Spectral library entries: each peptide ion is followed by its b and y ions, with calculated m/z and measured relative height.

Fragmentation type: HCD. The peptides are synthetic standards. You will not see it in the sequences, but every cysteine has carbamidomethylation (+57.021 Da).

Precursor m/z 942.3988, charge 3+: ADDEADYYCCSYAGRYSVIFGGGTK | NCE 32
147.113	12	y1
187.071	22	b2
248.160	8	y2
302.098	44	b3
305.182	10	y3
362.203	15	y4
419.225	39	y5
431.141	33	b4
502.178	8	b5
566.293	44	y6
617.205	6	b6
621.336	9	y12²⁺
656.854	12	y13²⁺
679.377	21	y7
738.386	7	y14²⁺
778.446	6	y8
780.268	5	b7
781.902	12	y15²⁺
861.917	20	y16²⁺
865.478	6	y9
941.932	100	y17²⁺
1023.464	63	y18²⁺
1028.541	7	y10
1104.996	36	y19²⁺
1162.509	48	y20²⁺
1198.028	32	y21²⁺
1241.664	12	y12
1262.549	4	y22²⁺
1312.701	7	y13
1320.062	6	y23²⁺
1475.764	3	y14
1562.796	5	y15

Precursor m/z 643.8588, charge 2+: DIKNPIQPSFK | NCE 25
147.113	6	y1
229.118	4	b2
294.181	4	y2
357.213	14	b3
381.213	2	y3
465.756	3	y8²⁺
471.256	42	b4
478.266	46	y4
529.803	69	y9²⁺
586.345	37	y10²⁺
606.325	7	y5
681.393	4	b6
719.409	4	y6
809.452	15	b7
816.461	100	y7
930.504	67	y8
993.536	1	b9
1058.599	10	y9
1140.605	2	b10

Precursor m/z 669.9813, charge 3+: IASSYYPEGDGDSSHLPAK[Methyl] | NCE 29
161.128	2	y1
185.128	19	b2
272.160	3	b3
329.218	18	y3
442.302	3	y4
463.241	2	y9²⁺
520.754	2	y10²⁺
522.256	2	b5
549.265	8	y11²⁺
579.361	1	y5
613.786	4	y12²⁺
662.312	100	y13²⁺
666.393	1	y6
685.319	1	b6
743.844	34	y14²⁺
753.425	4	y7
825.376	4	y15²⁺
868.452	1	y8
868.892	3	y16²⁺
912.408	10	y17²⁺
925.474	6	y9
947.926	2	y18²⁺
1040.501	3	y10
1097.522	10	y11
1226.565	4	y12
1323.618	12	y13